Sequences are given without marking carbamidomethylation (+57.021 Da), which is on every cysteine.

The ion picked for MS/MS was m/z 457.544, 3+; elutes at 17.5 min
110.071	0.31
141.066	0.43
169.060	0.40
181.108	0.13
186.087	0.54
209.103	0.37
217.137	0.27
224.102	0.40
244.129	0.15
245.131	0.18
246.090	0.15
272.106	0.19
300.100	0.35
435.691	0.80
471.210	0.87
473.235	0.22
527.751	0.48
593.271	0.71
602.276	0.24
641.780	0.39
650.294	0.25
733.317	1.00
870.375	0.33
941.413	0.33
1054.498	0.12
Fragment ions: 244.129 y2 +N(-17.03)K, 473.235 y4 +TQ, 602.276 y5 +E, 733.317 y6 +M, 870.375 y7 +H, 435.691 y7^2, 941.413 y8 +A, 471.210 y8^2, 1054.498 y9 +L, 527.751 y9^2, 593.271 y10^2 +M, 650.294 y11^2 +N, 186.087 b2 +AN, 641.780 y11-NH3^2, 169.060 b2-NH3, 300.100 b3-NH3, 181.108 internal-AH-CO, 209.103 internal-AH, 217.137 internal-ML-CO, 245.131 internal-ML, 246.090 internal-NM, 110.071 Imm-H
Sequence: ANMLAHMETQN(-17.03)K, fair

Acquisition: The sample material stems from Escherichia coli. The digestion used trypsin. Which instrument? Orbitrap Astral.